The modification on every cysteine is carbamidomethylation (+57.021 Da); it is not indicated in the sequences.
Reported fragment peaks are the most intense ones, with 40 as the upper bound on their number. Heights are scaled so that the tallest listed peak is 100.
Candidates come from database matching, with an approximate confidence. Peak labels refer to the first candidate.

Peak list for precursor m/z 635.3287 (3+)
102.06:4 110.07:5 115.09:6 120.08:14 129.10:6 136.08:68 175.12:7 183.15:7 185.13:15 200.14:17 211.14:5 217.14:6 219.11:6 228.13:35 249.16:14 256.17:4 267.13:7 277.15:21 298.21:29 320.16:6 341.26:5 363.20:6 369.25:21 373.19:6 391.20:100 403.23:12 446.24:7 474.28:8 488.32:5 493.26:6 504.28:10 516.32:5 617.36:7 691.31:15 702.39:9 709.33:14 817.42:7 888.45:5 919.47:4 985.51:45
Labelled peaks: {"175.12": "y1", "474.28": "y3", "702.39": "y5", "817.42": "y6", "888.45": "y7", "985.51": "y8", "493.26": "y8²⁺", "709.33": "b6", "919.47": "b8", "691.31": "b6-H2O", "102.06": "a1", "110.07": "H immonium"}
Peptide: ETNIHNPLPADLDWIR (highly likely, 90%)
Formula: C85H130N24O26; Calculated monoisotopic mass: 1902.9588 Da; Intensity explained: 22%; Cleavages seen: 7 of 15; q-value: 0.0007; Order not shown by the fragments: E1-N6, P7-L8, L12-D13, W14-I15

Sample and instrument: Enzyme used for proteolysis: trypsin. Fragmentation = HCD.